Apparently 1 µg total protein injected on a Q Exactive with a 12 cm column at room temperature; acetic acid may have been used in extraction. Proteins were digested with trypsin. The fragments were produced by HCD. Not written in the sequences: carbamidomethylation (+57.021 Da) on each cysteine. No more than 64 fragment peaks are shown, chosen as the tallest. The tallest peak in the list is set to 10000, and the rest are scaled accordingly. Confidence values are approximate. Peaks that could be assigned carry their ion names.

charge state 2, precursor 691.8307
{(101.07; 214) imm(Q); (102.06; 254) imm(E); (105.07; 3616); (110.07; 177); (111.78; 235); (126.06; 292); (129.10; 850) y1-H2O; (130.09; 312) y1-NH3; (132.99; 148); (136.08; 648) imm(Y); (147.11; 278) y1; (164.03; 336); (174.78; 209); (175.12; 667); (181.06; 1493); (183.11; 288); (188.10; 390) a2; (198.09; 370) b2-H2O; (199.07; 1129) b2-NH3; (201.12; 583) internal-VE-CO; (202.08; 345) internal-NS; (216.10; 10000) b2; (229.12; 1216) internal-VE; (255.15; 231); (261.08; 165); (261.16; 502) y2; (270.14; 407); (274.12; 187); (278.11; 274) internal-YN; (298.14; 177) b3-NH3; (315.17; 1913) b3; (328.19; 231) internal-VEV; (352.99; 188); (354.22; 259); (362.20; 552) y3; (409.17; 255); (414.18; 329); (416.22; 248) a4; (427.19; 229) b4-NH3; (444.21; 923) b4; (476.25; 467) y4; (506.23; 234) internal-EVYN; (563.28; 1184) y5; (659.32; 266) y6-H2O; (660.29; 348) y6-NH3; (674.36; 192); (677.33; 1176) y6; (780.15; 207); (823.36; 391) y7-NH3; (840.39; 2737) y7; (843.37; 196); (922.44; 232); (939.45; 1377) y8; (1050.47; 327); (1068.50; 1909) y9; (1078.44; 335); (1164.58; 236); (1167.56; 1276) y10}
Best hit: SQVEVYNSNTNK, secure, 99%
PTMs: none
Precursor mass error: -0.4 ppm
Share of listed intensity explained: 75%
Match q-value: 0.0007
Observed mass: 1381.647 Da
Peptide ends: one end was not made by the enzyme
Order not shown by the fragments: S1-Q2